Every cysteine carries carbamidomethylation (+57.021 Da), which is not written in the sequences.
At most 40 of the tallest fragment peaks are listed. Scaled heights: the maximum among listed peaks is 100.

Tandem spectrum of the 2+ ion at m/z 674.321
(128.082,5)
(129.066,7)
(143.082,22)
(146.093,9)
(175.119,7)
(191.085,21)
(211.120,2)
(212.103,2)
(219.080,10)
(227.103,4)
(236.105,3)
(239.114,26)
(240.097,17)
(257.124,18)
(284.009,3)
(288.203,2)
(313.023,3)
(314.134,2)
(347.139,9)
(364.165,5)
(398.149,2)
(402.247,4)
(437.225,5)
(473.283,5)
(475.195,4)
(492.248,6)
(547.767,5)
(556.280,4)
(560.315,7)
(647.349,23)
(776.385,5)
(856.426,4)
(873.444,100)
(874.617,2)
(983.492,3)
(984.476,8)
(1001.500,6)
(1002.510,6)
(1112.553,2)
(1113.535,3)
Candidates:
1) SMQQPESSANIR, very high
PTMs: none; Chemical formula: C53H90N18O21S; Protein: Fc receptor-like protein 2 (FCRL2, Q96LA5); Location: 479-490; Organism: Homo sapiens; Precursor neutral mass: 1346.627 Da; Residues whose order the peaks leave open: S1-M2
Peak annotations: y1+ at 175.119; a2+ at 191.085; b2+ at 219.080; internal-PE at 227.103; internal-QQ at 257.124; y2+ at 288.203; internal-PES at 314.134; b3+ at 347.139; y3+ at 402.247; y8++ at 437.225; y4+ at 473.283; b4+ at 475.195; y9-H2O++ at 492.248; y10-H2O++ at 556.280; y5+ at 560.315; y6+ at 647.349; y7+ at 776.385; y8-NH3+ at 856.426; y8+ at 873.444; y9-H2O+ at 983.492; y9-NH3+ at 984.476; y9+ at 1001.500; y9+ 13C at 1002.510

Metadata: The sample derives from Homo sapiens. Ion dissociation was performed by HCD.